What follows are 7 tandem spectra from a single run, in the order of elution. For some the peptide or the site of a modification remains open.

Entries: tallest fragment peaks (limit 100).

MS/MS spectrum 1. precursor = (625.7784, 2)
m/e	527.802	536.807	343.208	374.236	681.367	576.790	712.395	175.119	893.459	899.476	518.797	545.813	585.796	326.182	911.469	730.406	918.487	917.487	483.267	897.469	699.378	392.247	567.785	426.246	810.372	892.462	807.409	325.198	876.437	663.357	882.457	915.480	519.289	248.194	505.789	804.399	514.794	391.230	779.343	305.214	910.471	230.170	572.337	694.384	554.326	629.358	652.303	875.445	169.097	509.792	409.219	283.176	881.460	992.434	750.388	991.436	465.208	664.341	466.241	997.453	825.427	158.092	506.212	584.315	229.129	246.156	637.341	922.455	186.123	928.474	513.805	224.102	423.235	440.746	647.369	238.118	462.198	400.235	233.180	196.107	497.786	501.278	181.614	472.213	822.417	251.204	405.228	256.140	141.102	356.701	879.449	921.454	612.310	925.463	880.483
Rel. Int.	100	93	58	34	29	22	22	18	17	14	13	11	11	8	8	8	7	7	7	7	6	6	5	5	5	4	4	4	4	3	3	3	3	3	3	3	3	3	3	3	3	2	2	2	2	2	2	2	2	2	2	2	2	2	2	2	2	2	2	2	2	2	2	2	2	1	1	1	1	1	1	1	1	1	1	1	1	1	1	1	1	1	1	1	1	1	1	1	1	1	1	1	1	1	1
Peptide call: (tmtpro)-S(ph)PTGT(ph)PAR, 99%
Share of listed intensity explained: 27%
Observed mass: 1249.542 Da
Marked peaks: 158.09 y1-NH3, 175.12 y1, 229.13 y2-NH3, 246.16 y2, 305.21 cleaved tag, 325.20 y3-H2O, 326.18 y3-NH3, 343.21 y3, 426.25 y4-H3PO4, 472.21 b1, 483.27 y5-H3PO4, 506.21 y4-H2O, 572.34 b3-H3PO4, 576.79 p-H3PO4++, 584.32 y6-H3PO4, 629.36 b4-H3PO4, 652.30 b3-H2O, 681.37 y7-H3PO4, 779.34 y7, 810.37 b5-H3PO4

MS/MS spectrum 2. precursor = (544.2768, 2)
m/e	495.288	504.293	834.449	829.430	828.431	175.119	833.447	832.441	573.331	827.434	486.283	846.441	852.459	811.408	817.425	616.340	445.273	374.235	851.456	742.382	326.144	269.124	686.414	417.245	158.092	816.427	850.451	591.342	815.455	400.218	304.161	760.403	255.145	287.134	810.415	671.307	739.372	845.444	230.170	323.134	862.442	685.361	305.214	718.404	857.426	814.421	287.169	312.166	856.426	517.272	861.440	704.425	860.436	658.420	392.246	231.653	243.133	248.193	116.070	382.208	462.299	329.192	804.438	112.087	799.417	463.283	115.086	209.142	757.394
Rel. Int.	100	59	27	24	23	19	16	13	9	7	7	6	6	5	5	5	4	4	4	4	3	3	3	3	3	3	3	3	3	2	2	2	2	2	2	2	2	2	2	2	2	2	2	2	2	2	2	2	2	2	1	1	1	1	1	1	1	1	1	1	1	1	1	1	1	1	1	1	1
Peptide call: (tmtpro)-VS(ph)TSGPR, 80%; else (tmtpro)-S(ph)VTSGPR, 5%; else something unlisted, 15%
Observed mass: 1086.539 Da
Marked peaks (best match): 112.09 immonium R-NH3, 158.09 y1-NH3, 175.12 y1, 255.15 y2-NH3, 305.21 cleaved tag, 312.17 y3-NH3, 329.19 y3, 495.29 p-H3PO4++, 517.27 y5, 718.40 b5-H3PO4, 815.46 b6-H3PO4

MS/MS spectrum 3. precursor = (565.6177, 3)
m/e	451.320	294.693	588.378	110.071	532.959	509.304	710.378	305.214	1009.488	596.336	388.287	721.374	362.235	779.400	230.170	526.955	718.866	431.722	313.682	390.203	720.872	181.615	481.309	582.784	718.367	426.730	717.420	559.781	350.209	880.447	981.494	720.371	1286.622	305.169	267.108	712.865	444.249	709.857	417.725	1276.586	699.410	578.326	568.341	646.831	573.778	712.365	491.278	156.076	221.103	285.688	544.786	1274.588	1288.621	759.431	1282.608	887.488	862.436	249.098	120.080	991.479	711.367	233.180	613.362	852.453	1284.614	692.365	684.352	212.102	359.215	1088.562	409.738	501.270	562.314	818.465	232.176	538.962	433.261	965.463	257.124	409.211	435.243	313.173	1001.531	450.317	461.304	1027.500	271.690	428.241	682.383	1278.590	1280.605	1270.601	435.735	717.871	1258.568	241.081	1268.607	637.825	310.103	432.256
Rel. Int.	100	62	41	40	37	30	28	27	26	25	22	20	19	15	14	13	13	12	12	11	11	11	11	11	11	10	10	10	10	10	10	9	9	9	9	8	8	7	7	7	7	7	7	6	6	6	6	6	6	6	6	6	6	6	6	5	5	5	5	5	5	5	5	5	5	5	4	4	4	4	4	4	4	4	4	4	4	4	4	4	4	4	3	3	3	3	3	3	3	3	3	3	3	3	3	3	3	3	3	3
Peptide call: (tmtpro)-GFSNS(ph)TEHK(tmtpro), 99%
Share of listed intensity explained: 58%
Observed mass: 1693.831 Da
Marked peaks: 110.07 immonium H, 120.08 immonium F, 249.10 internal EH-H2O, 267.11 internal EH, 294.69 y2++, 305.21 cleaved tag, 350.21 y3-H2O++, 359.22 y3++, 362.24 b1, 409.74 y4++, 444.25 y5-H3PO4++, 451.32 y1, 481.31 a2, 501.27 y6-H3PO4++, 509.30 b2, 532.96 p-H3PO4+++, 544.79 y7-H3PO4++, 568.34 a3, 573.78 b8-H3PO4++, 578.33 b3-H2O, 588.38 y2, 596.34 b3, 682.38 a4, 692.37 b4-H2O, 699.41 y3-H2O, 710.38 b4, 717.42 y3, 779.40 b5-H3PO4, 818.47 y4, 880.45 b6-H3PO4, 887.49 y5-H3PO4, 1001.53 y6-H3PO4, 1009.49 b7-H3PO4, 1088.56 y7-H3PO4

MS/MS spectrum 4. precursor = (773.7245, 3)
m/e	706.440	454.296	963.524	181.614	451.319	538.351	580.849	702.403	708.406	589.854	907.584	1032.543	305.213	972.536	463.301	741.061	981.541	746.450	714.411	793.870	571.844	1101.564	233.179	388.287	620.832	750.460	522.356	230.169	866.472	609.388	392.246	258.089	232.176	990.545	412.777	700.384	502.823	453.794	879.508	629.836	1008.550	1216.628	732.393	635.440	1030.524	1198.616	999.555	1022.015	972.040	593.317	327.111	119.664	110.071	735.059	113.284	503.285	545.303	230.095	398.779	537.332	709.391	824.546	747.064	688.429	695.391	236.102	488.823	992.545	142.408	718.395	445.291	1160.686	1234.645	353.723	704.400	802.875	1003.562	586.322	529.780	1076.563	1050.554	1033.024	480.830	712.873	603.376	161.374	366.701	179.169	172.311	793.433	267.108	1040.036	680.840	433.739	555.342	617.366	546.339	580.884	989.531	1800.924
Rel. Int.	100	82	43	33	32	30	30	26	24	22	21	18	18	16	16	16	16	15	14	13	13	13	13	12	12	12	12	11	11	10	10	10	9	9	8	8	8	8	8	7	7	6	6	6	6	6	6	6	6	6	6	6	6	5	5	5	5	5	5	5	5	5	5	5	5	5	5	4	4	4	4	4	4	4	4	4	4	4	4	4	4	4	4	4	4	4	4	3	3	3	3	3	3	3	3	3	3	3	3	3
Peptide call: (tmtpro)-SK(tmtpro)T(ph)PSS(ph)PC(cam)PASK(tmtpro), 50%; else (tmtpro)-SK(tmtpro)T(ph)PS(ph)SPC(cam)PASK(tmtpro), 50%
Observed mass: 2318.152 Da
Marked peaks (best match): 230.10 internal PC(cam)-CO, 258.09 internal PC(cam), 305.21 cleaved tag, 353.72 y4++, 392.25 b1, 412.78 b2++, 433.74 y5++, 451.32 y1, 454.30 b3-H3PO4++, 502.82 b4-H3PO4++, 503.29 b3++, 538.35 y2, 546.34 b5-H3PO4++, 586.32 b5-H2O++, 609.39 y3, 629.84 b6-H3PO4++, 688.43 y4-H2O, 706.44 y4, 741.06 p-H3PO4+++, 824.55 b2, 866.47 y5, 907.58 b3-H3PO4, 963.52 y6, 1032.54 y7-H3PO4, 1216.63 y9-H3PO4

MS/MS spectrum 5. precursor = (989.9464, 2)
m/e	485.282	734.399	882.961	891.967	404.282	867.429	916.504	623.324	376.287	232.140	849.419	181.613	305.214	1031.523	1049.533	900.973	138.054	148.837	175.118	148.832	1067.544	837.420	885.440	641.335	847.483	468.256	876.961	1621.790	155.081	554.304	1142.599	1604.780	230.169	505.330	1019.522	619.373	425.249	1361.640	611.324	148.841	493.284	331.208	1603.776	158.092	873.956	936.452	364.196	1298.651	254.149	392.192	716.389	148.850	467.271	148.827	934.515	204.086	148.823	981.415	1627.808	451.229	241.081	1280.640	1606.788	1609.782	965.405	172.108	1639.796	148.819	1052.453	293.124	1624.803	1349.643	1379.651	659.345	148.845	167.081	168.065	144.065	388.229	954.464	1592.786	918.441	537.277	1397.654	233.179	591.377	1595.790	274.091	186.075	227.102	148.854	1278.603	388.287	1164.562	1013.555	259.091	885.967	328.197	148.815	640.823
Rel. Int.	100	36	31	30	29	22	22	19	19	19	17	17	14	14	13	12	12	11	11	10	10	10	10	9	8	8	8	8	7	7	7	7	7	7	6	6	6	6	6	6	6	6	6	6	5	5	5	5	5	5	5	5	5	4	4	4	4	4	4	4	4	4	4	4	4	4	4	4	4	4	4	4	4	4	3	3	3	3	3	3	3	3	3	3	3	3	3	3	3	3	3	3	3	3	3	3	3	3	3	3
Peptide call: (tmtpro)-VTNDIS(ph)PESS(ph)PGVGR, 98%
Share of listed intensity explained: 44%
Observed mass: 1977.878 Da
Marked peaks: 155.08 internal PG, 158.09 y1-NH3, 175.12 y1, 227.10 internal PE, 232.14 y2, 254.15 internal PGV, 305.21 cleaved tag, 331.21 y3, 376.29 a1, 388.23 y4, 404.28 b1, 468.26 y5-NH3, 485.28 y5, 505.33 b2, 554.30 y6-H3PO4, 591.38 a3, 619.37 b3, 641.34 y7-H3PO4, 716.39 b4-H2O, 734.40 b4, 847.48 b5, 867.43 y9-H3PO4, 916.50 b6-H3PO4, 965.41 y9, 1013.56 b7-H3PO4, 1142.60 b8-H3PO4

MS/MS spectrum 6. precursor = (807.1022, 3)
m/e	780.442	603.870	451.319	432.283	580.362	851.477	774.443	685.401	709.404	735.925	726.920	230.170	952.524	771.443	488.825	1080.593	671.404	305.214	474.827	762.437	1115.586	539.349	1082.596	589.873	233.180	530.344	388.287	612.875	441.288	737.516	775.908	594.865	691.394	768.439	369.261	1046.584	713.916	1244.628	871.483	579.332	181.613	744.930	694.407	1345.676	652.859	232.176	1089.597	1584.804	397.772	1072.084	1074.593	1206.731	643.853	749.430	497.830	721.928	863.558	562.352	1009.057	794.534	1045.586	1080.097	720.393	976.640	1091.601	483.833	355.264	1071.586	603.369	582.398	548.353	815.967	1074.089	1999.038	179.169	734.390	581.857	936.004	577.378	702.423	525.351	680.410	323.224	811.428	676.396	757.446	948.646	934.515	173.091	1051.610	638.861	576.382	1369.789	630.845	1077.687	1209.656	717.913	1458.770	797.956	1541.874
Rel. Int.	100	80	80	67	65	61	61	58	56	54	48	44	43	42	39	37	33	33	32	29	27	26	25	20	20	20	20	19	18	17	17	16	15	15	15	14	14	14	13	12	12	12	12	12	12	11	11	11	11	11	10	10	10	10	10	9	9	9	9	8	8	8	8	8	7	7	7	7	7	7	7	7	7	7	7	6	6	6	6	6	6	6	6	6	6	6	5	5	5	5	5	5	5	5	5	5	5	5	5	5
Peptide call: (tmtpro)-K(tmtpro)GS(ph)ITEYTAAEEK(tmtpro), 98%
Share of listed intensity explained: 62%
Observed mass: 2418.285 Da
Marked peaks: 173.09 internal TA, 305.21 cleaved tag, 369.26 b1++, 397.77 b2++, 432.28 b3-H3PO4++, 451.32 y1, 488.83 b4-H3PO4++, 539.35 b5-H3PO4++, 562.35 y2-H2O, 579.33 b5-H2O++, 580.36 y2, 603.87 b6-H3PO4++, 643.85 b6-H2O++, 652.86 b6++, 685.40 b7-H3PO4++, 691.39 y3-H2O, 709.40 y3, 734.39 b7++, 735.93 b8-H3PO4++, 737.52 b1, 762.44 y4-H2O, 771.44 b9-H3PO4++, 774.44 p-H3PO4+++, 775.91 b8-H2O++, 780.44 y4, 794.53 b2, 811.43 b9-H2O++, 851.48 y5, 863.56 b3-H3PO4, 871.48 b11-H3PO4++, 934.52 y6-H2O, 936.00 b12-H3PO4++, 952.52 y6, 976.64 b4-H3PO4, 1077.69 b5-H3PO4, 1115.59 y7, 1206.73 b6-H3PO4, 1244.63 y8, 1345.68 y9, 1369.79 b7-H3PO4, 1458.77 y10, 1541.87 b9-H3PO4, 1584.80 y12-H3PO4

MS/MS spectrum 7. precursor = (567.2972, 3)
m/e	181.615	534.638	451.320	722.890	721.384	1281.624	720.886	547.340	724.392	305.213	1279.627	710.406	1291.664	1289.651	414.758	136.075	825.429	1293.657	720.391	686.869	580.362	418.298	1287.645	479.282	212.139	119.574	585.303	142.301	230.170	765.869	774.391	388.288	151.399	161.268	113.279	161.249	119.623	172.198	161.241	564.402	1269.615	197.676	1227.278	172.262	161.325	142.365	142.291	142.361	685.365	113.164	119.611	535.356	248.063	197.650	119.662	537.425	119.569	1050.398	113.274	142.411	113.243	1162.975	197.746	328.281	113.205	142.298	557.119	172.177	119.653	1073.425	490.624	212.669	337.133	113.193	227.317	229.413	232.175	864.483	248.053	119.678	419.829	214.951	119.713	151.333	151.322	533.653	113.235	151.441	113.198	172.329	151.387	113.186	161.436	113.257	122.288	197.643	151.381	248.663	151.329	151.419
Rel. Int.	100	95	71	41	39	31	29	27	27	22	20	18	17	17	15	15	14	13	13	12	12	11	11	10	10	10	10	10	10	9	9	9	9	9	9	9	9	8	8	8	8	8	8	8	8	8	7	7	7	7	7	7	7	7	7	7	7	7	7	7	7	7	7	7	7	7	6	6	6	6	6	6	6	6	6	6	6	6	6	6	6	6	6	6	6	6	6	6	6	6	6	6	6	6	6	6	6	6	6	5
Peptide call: (tmtpro)-LEYDSGS(ph)LK(tmtpro), 50%; else (tmtpro)-LEYDS(ph)GSLK(tmtpro), 45%
Observed mass: 1698.870 Da
Marked peaks (best match): 136.08 immonium Y, 305.21 cleaved tag, 418.30 b1, 451.32 y1, 534.64 p-H3PO4+++, 547.34 b2, 564.40 y2, 710.41 b3, 825.43 b4

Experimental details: Sample: Homo sapiens. The sample: strain: RPE1; material: cells; tmt mix: wild type and Cdh1 mutant, barasertib and untreated. Digested with trypsin. Precursors were fragmented using HCD; instrument: Orbitrap Eclipse.